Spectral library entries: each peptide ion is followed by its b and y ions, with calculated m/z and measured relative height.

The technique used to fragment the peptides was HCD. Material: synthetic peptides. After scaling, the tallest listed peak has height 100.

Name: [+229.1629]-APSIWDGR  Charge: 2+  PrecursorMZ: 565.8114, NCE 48
peak_mz:175.1190; y:17; ann:y1 | peak_mz:232.1404; y:100; ann:y2 | peak_mz:301.2073; y:29; ann:b1 | peak_mz:347.1674; y:3; ann:y3 |
peak_mz:398.2601; y:3; ann:b2 | peak_mz:485.2921; y:18; ann:b3 | peak_mz:533.2466; y:2; ann:y4 | peak_mz:598.3762; y:4; ann:b4 |
peak_mz:733.3628; y:1; ann:y6 | peak_mz:830.4155; y:3; ann:y7

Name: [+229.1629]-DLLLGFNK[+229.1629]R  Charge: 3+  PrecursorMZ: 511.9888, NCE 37
peak_mz:175.1190; y:39; ann:y1 | peak_mz:266.6920; y:6; ann:y2 2+ | peak_mz:323.7135; y:4; ann:y3 2+ | peak_mz:345.1971; y:43; ann:b1 |
peak_mz:397.2477; y:4; ann:y4 2+ | peak_mz:425.7585; y:10; ann:y5 2+ | peak_mz:458.2812; y:60; ann:b2 | peak_mz:482.3005; y:16; ann:y6 2+ |
peak_mz:532.3768; y:2; ann:y2 | peak_mz:538.8425; y:15; ann:y7 2+ | peak_mz:571.3653; y:100; ann:b3 | peak_mz:595.3846; y:69; ann:y8 2+ |
peak_mz:646.4198; y:4; ann:y3 | peak_mz:680.4236; y:38; ann:b8 2+ | peak_mz:684.4493; y:26; ann:b4 | peak_mz:741.4708; y:48; ann:b5 |
peak_mz:793.4882; y:3; ann:y4 | peak_mz:850.5096; y:20; ann:y5 | peak_mz:888.5392; y:8; ann:b6 | peak_mz:963.5937; y:12; ann:y6 |
peak_mz:1002.5822; y:5; ann:b7 | peak_mz:1076.6777; y:4; ann:y7

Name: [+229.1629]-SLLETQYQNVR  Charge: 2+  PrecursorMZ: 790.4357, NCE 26
peak_mz:175.1190; y:100; ann:y1 | peak_mz:274.1874; y:13; ann:y2 | peak_mz:317.2022; y:58; ann:b1 | peak_mz:388.2303; y:13; ann:y3 |
peak_mz:430.2863; y:74; ann:b2 | peak_mz:516.2889; y:10; ann:y4 | peak_mz:543.3704; y:64; ann:b3 | peak_mz:672.4130; y:91; ann:b4 |
peak_mz:679.3522; y:18; ann:y5 | peak_mz:773.4606; y:31; ann:b5 | peak_mz:807.4108; y:22; ann:y6 | peak_mz:901.5192; y:67; ann:b6 |
peak_mz:908.4584; y:90; ann:y7 | peak_mz:1037.5011; y:70; ann:y8 | peak_mz:1064.5825; y:33; ann:b7 | peak_mz:1150.5851; y:76; ann:y9 |
peak_mz:1192.6411; y:30; ann:b8 | peak_mz:1263.6692; y:43; ann:y10 | peak_mz:1306.6841; y:25; ann:b9 | peak_mz:1405.7524; y:38; ann:b10

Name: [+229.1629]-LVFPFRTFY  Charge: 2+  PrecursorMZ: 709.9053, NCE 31
peak_mz:182.0812; y:6; ann:y1 | peak_mz:329.1496; y:12; ann:y2 | peak_mz:343.2543; y:68; ann:b1 | peak_mz:430.1973; y:3; ann:y3 |
peak_mz:442.3227; y:64; ann:b2 | peak_mz:495.3103; y:46; ann:b6 2+ | peak_mz:545.8342; y:18; ann:b7 2+ | peak_mz:586.2984; y:4; ann:y4 |
peak_mz:589.3911; y:86; ann:b3 | peak_mz:619.3684; y:31; ann:b8 2+ | peak_mz:686.4438; y:3; ann:b4 | peak_mz:733.3668; y:3; ann:y5 |
peak_mz:830.4196; y:55; ann:y6 | peak_mz:833.5123; y:24; ann:b5 | peak_mz:977.4880; y:68; ann:y7 | peak_mz:1076.5564; y:100; ann:y8

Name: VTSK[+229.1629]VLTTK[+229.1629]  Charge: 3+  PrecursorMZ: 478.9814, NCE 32
peak_mz:201.1234; y:17; ann:b2 | peak_mz:323.2103; y:17; ann:b4 2+ | peak_mz:372.7445; y:7; ann:b5 2+ | peak_mz:376.2757; y:32; ann:y1 |
peak_mz:477.3234; y:38; ann:y2 | peak_mz:479.8104; y:18; ann:b7 2+ | peak_mz:574.3943; y:6; ann:y6 2+ | peak_mz:578.3711; y:100; ann:y3 |
peak_mz:617.9104; y:26; ann:y7 2+ | peak_mz:645.4133; y:22; ann:b4 | peak_mz:668.4342; y:7; ann:y8 2+ | peak_mz:691.4551; y:36; ann:y4 |
peak_mz:744.4817; y:9; ann:b5 | peak_mz:790.5236; y:7; ann:y5

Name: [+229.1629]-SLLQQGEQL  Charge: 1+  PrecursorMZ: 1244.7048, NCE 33
peak_mz:260.1605; y:3; ann:y2 | peak_mz:317.2022; y:38; ann:b1 | peak_mz:430.2863; y:82; ann:b2 | peak_mz:543.3704; y:95; ann:b3 |
peak_mz:574.2831; y:4; ann:y5 | peak_mz:671.4290; y:100; ann:b4 | peak_mz:702.3417; y:3; ann:y6 | peak_mz:799.4875; y:61; ann:b5 |
peak_mz:856.5090; y:31; ann:b6 | peak_mz:985.5516; y:53; ann:b7 | peak_mz:1113.6101; y:25; ann:b8

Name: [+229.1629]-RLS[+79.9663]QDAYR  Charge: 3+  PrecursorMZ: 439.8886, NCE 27
peak_mz:175.1190; y:51; ann:y1 | peak_mz:193.6393; y:20; ann:b1 2+ | peak_mz:250.1813; y:9; ann:b2 2+ | peak_mz:333.6805; y:17; ann:b3 2+ |
peak_mz:338.1823; y:18; ann:y2 | peak_mz:409.2194; y:100; ann:y3 | peak_mz:455.2233; y:63; ann:b5 2+ | peak_mz:490.7418; y:25; ann:b6 2+ |
peak_mz:524.2463; y:36; ann:y4 | peak_mz:572.2735; y:10; ann:b7 2+ | peak_mz:652.3049; y:24; ann:y5

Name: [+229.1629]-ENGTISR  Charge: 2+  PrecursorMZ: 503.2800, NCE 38
peak_mz:175.1190; y:68; ann:y1 | peak_mz:262.1510; y:14; ann:y2 | peak_mz:359.2128; y:23; ann:b1 | peak_mz:375.2350; y:9; ann:y3 |
peak_mz:473.2557; y:8; ann:b2 | peak_mz:476.2827; y:8; ann:y4 | peak_mz:530.2772; y:25; ann:b3 | peak_mz:533.3042; y:9; ann:y5 |
peak_mz:631.3249; y:100; ann:b4 | peak_mz:647.3471; y:34; ann:y6 | peak_mz:744.4089; y:38; ann:b5 | peak_mz:831.4410; y:31; ann:b6

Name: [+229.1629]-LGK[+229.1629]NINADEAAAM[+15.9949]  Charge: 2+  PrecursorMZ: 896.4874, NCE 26
peak_mz:166.0532; y:8; ann:y1 | peak_mz:237.0903; y:12; ann:y2 | peak_mz:308.1275; y:7; ann:y3 | peak_mz:343.2543; y:4; ann:b1 |
peak_mz:379.1646; y:4; ann:y4 | peak_mz:508.2072; y:3; ann:y5 | peak_mz:549.8554; y:3; ann:b6 2+ | peak_mz:585.3740; y:4; ann:b7 2+ |
peak_mz:642.8875; y:36; ann:b8 2+ | peak_mz:707.4088; y:21; ann:b9 2+ | peak_mz:742.9273; y:42; ann:b10 2+ | peak_mz:757.5336; y:1; ann:b3 |
peak_mz:778.4459; y:85; ann:b11 2+ | peak_mz:808.3141; y:1; ann:y8 | peak_mz:813.9644; y:100; ann:b12 2+ | peak_mz:984.6606; y:3; ann:b5 |
peak_mz:1098.7035; y:1; ann:b6 | peak_mz:1284.7676; y:2; ann:b8 | peak_mz:1413.8102; y:1; ann:b9 | peak_mz:1484.8473; y:1; ann:b10

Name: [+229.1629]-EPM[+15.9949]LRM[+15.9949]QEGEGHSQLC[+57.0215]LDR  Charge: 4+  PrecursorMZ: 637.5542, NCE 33
peak_mz:175.1190; y:100; ann:y1 | peak_mz:282.1339; y:2; ann:y4 2+ | peak_mz:290.1459; y:11; ann:y2 | peak_mz:359.2128; y:57; ann:b1 |
peak_mz:403.2299; y:16; ann:y3 | peak_mz:436.7467; y:5; ann:b5 2+ | peak_mz:456.2656; y:7; ann:b2 | peak_mz:510.2644; y:9; ann:b6 2+ |
peak_mz:514.7507; y:7; ann:y8 2+ | peak_mz:543.2615; y:6; ann:y9 2+ | peak_mz:552.9272; y:2; ann:b12 3+ | peak_mz:563.2606; y:53; ann:y4 |
peak_mz:574.2937; y:13; ann:b7 2+ | peak_mz:636.2935; y:4; ann:y11 2+ | peak_mz:667.3257; y:8; ann:b9 2+ | peak_mz:676.3447; y:66; ann:y5 |
peak_mz:716.3850; y:3; ann:b4 | peak_mz:731.8470; y:9; ann:b10 2+ | peak_mz:760.3577; y:17; ann:b11 2+ | peak_mz:804.4033; y:43; ann:y6 |
peak_mz:891.4353; y:100; ann:y7 | peak_mz:1028.4941; y:5; ann:y8 | peak_mz:1085.5156; y:8; ann:y9 | peak_mz:1271.5797; y:2; ann:y11